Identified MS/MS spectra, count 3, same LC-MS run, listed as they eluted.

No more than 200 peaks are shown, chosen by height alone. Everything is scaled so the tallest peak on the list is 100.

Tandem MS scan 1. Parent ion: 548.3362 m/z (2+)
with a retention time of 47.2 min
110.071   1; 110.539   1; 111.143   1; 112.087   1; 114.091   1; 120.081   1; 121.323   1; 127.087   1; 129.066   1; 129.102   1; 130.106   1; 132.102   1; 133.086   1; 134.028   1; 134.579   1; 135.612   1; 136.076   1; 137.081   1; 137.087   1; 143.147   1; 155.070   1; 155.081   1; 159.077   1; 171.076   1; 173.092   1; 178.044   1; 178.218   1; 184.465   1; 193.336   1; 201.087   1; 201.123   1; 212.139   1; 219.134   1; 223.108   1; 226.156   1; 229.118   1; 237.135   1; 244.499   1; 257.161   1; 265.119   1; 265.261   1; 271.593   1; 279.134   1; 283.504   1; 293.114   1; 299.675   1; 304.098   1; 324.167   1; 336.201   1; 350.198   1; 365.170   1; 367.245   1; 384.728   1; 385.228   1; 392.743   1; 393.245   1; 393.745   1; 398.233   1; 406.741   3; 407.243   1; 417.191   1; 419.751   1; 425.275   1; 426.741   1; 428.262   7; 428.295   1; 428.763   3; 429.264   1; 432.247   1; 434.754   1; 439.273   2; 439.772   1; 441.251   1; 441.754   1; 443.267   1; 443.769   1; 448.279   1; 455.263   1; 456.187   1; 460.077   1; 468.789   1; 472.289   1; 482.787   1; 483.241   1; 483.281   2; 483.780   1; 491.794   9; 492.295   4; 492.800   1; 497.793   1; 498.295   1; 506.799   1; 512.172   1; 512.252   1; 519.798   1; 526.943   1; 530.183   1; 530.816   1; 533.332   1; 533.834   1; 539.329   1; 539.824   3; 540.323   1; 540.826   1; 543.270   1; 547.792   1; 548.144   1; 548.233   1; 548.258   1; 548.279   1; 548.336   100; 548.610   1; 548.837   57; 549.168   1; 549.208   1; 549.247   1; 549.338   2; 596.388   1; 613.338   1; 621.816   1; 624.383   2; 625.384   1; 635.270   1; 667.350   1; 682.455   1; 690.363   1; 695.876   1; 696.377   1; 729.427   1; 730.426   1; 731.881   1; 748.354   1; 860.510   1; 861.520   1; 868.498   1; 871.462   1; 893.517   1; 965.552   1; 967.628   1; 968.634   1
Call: LPRGSIPRSL
Assignment confidence: 0.95
Protein's organism: Homo sapiens
Annotation: 132.10: y(1) +L; 219.13: y(2) +S; 472.29: y(4) +PR; 729.43: y(7) +GSI; 443.27: y(8)^2+ +R; 491.79: y(9)^2+ +P; 367.25: b(3) +LPR; 624.38: b(6) +GSI; 439.27: b(8)^2+ +PR; 482.79: b(9)^2+ +S; 114.09: y(1)-H2O; 201.12: y(2)-H2O; 455.26: y(4)-NH3; 868.50: y(8)-NH3; 434.75: y(8)-NH3^2+; 965.55: y(9)-NH3; 483.28: y(9)-NH3^2+; 860.51: b(8)-NH3; 596.39: a(6); 539.33: precursor-H2O^2+; 539.82: precursor-NH3^2+; 548.34: precursor^2+; 112.09: imm. R-NH3; 439.77: b(8)^2+ isotope; 443.77: y(8)^2+ isotope; 483.78: y(9)-NH3^2+ isotope; 492.30: y(9)^2+ isotope; 492.80: y(9)^2+ 2nd isotope; 540.32: precursor-NH3^2+ isotope; 540.83: precursor-NH3^2+ 2nd isotope; 548.84: precursor^2+ isotope; 625.38: b(6) isotope; 730.43: y(7) isotope; 861.52: b(8)-NH3 isotope

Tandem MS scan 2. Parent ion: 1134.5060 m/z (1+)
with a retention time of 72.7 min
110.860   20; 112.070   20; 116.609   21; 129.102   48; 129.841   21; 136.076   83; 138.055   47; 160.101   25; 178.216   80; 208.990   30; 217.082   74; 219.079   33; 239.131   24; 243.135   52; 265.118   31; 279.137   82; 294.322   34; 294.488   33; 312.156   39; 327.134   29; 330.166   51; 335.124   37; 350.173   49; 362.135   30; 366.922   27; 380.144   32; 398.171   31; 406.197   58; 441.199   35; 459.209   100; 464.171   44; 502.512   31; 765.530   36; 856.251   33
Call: SEIEYYAM[Oxidation]L
Assignment confidence: 0.90
Protein's organism: Homo sapiens
Annotation: 279.14: y(2) +M[Oxidation]L; 350.17: y(3) +A; 217.08: b(2) +SE; 330.17: b(3) +I; 459.21: b(4) +E; 441.20: b(4)-H2O; 398.17: internal YYA; 406.20: internal IEY; 136.08: imm. Y

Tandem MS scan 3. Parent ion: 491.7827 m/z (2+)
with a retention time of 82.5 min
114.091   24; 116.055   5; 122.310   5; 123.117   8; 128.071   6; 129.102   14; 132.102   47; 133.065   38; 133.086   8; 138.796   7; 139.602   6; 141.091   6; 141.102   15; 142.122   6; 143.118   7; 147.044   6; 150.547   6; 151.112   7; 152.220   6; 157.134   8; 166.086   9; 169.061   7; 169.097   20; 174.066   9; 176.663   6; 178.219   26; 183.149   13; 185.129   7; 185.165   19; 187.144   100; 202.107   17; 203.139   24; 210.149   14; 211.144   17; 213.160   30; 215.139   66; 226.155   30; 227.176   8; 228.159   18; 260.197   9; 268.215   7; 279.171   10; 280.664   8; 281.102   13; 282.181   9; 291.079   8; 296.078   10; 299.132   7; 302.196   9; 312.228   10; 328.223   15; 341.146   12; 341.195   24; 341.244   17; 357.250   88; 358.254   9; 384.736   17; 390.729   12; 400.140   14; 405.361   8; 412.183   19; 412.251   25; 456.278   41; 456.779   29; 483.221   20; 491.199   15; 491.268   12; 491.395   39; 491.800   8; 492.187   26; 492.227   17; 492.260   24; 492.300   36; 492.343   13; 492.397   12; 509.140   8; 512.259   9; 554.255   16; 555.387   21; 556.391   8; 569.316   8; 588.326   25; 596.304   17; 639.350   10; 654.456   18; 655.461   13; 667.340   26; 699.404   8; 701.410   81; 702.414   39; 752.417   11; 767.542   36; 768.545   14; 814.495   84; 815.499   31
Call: APNEAALLAL
Assignment confidence: 0.90
Protein's organism: Homo sapiens
Annotation: 132.10: y(1) +L; 203.14: y(2) +A; 169.10: b(2) +AP; 412.18: b(4) +NE; 483.22: b(5) +A; 554.26: b(6) +A; 667.34: b(7) +L; 114.09: y(1)-H2O; 185.13: y(2)-H2O; 141.10: a(2); 639.35: a(7)

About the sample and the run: Origin (species): Homo sapiens. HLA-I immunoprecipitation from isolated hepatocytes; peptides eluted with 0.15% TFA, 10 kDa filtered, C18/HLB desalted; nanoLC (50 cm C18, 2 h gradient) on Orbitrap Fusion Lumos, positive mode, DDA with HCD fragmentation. Sample details: extract: HLA-I bound peptides (immunoprecipitation). No digest: the peptides were measured without adding a protease. Instrument = Orbitrap Fusion Lumos; fragmentation = HCD.